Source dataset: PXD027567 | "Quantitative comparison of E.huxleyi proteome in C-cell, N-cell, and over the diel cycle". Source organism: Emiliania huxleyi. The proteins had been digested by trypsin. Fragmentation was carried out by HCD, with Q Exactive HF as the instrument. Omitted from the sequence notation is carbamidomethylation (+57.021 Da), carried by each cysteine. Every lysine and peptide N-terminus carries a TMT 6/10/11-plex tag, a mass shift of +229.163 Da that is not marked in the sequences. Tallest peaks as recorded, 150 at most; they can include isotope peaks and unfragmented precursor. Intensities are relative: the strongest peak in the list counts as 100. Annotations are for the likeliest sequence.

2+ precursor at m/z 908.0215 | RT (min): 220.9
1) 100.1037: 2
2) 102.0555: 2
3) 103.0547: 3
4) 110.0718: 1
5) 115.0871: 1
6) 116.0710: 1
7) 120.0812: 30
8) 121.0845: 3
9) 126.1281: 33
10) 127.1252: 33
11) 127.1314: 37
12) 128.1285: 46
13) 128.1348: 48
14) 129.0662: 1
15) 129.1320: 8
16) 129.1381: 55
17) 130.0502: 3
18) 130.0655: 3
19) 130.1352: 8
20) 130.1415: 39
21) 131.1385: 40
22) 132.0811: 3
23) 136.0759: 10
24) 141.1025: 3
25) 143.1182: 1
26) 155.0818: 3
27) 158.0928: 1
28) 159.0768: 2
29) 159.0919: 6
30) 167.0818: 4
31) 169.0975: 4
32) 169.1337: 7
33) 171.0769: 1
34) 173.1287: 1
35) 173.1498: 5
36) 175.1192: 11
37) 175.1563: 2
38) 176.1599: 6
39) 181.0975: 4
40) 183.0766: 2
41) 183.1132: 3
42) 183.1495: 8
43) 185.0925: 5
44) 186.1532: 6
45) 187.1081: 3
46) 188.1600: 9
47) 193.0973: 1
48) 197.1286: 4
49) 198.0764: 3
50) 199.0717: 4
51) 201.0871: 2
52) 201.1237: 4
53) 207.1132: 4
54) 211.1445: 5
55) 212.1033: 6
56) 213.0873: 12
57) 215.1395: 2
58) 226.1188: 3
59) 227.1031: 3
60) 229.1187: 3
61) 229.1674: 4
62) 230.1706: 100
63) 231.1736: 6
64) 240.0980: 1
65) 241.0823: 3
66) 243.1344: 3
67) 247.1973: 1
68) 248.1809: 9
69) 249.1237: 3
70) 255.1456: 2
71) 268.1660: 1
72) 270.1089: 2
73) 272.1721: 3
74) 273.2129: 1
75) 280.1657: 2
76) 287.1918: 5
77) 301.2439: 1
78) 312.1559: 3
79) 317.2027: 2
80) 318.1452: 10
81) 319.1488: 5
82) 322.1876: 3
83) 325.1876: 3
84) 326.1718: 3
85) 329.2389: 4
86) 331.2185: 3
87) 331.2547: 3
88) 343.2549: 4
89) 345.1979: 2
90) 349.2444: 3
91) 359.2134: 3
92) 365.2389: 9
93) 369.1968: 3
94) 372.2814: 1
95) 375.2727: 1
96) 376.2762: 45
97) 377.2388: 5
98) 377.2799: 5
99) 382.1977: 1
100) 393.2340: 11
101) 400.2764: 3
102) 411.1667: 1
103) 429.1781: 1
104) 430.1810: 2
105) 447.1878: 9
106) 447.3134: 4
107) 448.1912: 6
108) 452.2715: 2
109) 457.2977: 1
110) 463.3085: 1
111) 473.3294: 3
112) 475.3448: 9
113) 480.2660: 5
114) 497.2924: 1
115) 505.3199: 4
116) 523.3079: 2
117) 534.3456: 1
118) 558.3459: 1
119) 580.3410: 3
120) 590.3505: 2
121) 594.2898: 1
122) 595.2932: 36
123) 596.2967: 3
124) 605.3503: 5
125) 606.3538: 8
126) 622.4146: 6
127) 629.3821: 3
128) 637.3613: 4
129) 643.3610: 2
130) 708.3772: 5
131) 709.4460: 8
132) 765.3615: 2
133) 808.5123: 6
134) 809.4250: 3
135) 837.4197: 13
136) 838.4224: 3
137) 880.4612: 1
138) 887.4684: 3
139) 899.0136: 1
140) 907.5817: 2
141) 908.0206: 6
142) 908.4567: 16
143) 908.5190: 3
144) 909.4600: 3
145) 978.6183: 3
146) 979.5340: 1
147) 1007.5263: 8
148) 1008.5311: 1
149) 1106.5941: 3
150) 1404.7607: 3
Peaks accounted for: y1 +K (376.2762), y2 +V (475.3448), y3 +F (622.4146), y4 +S (709.4460), y5 +V (808.5123), y7 +AV (978.6183), b1 +Y (393.2340), b2 +S (480.2660), b3 +D (595.2932), b4 +L (708.3772), b5 +E (837.4197), b7 +AV (1007.5263), b8 +V (1106.5941), a1 (365.2389), a2 (452.2715), a5 (809.4250), a7 (979.5340), parent-H2O(2+) (899.0136), parent(2+) (908.0206), Imm-E (102.0555), Imm-F (120.0812), Imm-Y (136.0759), cleaved tag (230.1706), reporter ion (126.1281), reporter ion (127.1252), reporter ion (127.1314), reporter ion (128.1285), reporter ion (128.1348), reporter ion (129.1320), reporter ion (129.1381), reporter ion (130.1352), reporter ion (130.1415), reporter ion (131.1385), Imm-F 13C (121.0845), cleaved tag 13C (231.1736), y1 13C (377.2799), b3 13C (596.2967), b5 13C (838.4224), parent(2+) 13C (908.5190), b7 13C (1008.5311)
Best candidate: YSDLEAVVSFVK
Assignment confidence: 99%
Next best: none in contention
Elemental formula: C79[13C]8H137N15[15N]2O24; Monoisotopic mass: 1814.0231 Da; Error: +2.9 ppm; Share of listed intensity explained: 65%; Backbone bonds with an ion: 10 of 11; Protein match: Aldehyde dehydrogenase (EMIHUDRAFT_349815, R1DXJ7); Protein positions: 394-405; Organism: Emiliania huxleyi